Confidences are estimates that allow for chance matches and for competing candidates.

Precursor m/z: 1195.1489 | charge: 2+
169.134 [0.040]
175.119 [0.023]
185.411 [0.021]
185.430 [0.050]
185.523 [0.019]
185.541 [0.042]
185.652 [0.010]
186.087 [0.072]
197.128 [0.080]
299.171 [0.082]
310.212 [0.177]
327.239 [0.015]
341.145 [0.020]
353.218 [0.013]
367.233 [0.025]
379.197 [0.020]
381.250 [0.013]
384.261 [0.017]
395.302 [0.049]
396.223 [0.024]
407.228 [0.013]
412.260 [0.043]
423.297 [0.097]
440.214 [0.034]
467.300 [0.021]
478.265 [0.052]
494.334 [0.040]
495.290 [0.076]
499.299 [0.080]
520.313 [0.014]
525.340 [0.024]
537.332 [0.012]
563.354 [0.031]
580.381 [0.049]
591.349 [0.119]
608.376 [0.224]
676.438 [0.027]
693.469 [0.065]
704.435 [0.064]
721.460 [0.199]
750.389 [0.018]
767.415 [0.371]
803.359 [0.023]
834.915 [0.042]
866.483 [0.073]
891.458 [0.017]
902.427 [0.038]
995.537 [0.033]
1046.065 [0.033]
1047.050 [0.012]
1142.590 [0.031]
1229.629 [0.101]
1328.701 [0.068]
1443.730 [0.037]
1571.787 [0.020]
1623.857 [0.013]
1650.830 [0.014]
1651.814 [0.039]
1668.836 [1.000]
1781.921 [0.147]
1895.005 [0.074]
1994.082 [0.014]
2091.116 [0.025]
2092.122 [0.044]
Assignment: ANLPVLLPQDVSFEVPGNPLNR (prob. 98%)
Modifications: none
Elemental formula: C108H173N29O32
Matched intensity: 87%
Bonds covered: 16 of 21
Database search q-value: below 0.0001
Source protein: Leucine--tRNA ligase (leuS, A1B5Q5)
Protein positions: 457-478
Peak labels: 175.119 -> y1, 499.299 -> y4, 767.415 -> y7, 866.483 -> y8, 995.537 -> y9, 1142.590 -> y10, 1229.629 -> y11, 1328.701 -> y12, 1443.730 -> y13, 1571.787 -> y14, 1668.836 -> y15, 834.915 -> y15++, 1781.921 -> y16, 891.458 -> y16++, 1895.005 -> y17, 1994.082 -> y18, 2091.116 -> y19, 1046.065 -> y19++, 186.087 -> b2, 299.171 -> b3, 396.223 -> b4, 495.290 -> b5, 608.376 -> b6, 721.460 -> b7, 750.389 -> y7-NH3, 1650.830 -> y15-H2O, 1651.814 -> y15-NH3, 379.197 -> b4-NH3, 478.265 -> b5-NH3, 591.349 -> b6-NH3, 704.435 -> b7-NH3, 467.300 -> a5, 580.381 -> a6, 693.469 -> a7, 169.134 -> internal PV-CO, 197.128 -> internal PV, 310.212 -> internal LPV, 341.145 -> internal PQD, 423.297 -> internal LPVL, 440.214 -> internal PQDV, 2092.122 -> y19 isotope

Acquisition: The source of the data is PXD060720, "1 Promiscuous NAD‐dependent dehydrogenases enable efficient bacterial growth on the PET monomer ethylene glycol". The sample comes from Paracoccus denitrificans SD1. Sample conditions: material: cells. Digested with trypsin. The spectra come from Orbitrap Exploris 480, and fragmentation was by HCD.